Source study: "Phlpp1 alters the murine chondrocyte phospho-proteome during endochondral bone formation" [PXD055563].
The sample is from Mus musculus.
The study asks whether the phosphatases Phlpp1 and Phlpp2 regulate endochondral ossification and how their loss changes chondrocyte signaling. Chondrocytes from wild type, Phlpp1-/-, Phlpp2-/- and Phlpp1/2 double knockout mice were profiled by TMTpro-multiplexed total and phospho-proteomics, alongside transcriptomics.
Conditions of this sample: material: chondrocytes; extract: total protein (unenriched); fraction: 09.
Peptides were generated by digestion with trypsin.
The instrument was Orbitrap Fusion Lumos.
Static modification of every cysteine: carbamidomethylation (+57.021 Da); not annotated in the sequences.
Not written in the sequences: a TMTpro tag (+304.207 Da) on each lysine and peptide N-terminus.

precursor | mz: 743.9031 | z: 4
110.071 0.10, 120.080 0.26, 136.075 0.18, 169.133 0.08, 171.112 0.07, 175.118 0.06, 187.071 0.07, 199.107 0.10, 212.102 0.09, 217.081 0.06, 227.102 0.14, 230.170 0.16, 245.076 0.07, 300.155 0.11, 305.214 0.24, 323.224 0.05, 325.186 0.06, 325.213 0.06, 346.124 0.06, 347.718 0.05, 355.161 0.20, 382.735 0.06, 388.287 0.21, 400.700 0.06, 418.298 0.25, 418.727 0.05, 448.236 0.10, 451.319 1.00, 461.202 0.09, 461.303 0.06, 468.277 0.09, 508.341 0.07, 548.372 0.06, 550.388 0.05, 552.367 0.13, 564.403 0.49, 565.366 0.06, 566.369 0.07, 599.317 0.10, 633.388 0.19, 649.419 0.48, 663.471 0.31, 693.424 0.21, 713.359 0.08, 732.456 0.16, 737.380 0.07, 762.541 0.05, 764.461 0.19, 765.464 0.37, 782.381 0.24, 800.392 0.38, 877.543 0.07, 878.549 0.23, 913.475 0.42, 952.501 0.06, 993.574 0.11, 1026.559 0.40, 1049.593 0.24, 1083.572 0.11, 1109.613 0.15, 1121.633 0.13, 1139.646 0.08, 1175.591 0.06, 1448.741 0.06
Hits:
  YMNSLLIGELAPEQPSFEPTK (0.99)
Mods: only the fixed ones; Elemental formula: C123[13C]14H216N26[15N]4O40S; Monoisotopic mass: 2971.5862 Da; Precursor error: -1.0 ppm; Explained intensity: 51%; Bond coverage: 11 of 20; Protein: Acyl-CoA (8-3)-desaturase (Fads1, Q920L1); Protein positions: 87-107; Protein's organism: Mus musculus
Peak labels: Imm-F (120.080), Imm-Y (136.075), internal IG (171.112), internal GE (187.071), internal PT (199.107), internal PE (227.102), internal IGE (300.155), intact tag (305.214), y3 2+ (325.213), internal PEQ (355.161), y1 (451.319), internal PSFE (461.202), b1 (468.277), y2 (552.367), b2 (599.317), y3 (649.419), b3 (713.359), b4-H2O (782.381), b4 (800.392), b5 (913.475), b6 (1026.559), y7 (1109.613), b7-H2O (1121.633), b7 (1139.646)